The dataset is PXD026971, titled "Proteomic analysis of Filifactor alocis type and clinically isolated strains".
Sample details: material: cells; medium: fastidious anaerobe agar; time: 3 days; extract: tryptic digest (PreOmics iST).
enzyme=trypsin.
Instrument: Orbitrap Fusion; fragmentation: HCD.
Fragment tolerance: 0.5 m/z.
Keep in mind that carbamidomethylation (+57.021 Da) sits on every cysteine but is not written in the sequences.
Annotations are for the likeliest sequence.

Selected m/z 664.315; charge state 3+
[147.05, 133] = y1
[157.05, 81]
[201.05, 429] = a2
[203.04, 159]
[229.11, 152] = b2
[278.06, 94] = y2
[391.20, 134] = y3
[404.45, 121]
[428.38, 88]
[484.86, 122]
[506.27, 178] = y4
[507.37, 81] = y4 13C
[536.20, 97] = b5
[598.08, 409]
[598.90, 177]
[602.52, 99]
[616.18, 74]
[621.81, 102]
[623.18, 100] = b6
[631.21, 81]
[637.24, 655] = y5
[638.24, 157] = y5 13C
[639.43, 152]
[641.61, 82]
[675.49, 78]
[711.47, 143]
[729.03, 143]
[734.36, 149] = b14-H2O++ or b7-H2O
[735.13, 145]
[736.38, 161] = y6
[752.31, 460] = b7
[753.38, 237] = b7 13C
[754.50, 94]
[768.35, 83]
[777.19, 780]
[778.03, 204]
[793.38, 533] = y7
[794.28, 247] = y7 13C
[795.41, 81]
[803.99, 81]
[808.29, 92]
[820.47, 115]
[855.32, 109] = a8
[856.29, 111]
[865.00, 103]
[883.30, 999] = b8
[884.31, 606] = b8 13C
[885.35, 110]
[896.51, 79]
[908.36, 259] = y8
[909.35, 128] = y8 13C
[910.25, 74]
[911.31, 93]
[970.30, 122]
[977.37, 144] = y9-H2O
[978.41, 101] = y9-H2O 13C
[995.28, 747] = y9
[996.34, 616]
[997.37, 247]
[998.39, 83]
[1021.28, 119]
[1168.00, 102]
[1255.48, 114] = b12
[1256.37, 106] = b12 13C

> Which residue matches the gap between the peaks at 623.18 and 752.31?
Difference 129.13, in line with glutamate (E) (residue mass 129.04).

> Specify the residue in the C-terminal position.
Lysine, written K.

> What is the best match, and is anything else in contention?
DLGIHSEMISDGVMDLMK
Match confidence: 0.99

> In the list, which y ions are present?
y1, y2, y3, y4, y5, y6, y7, y8 and y9.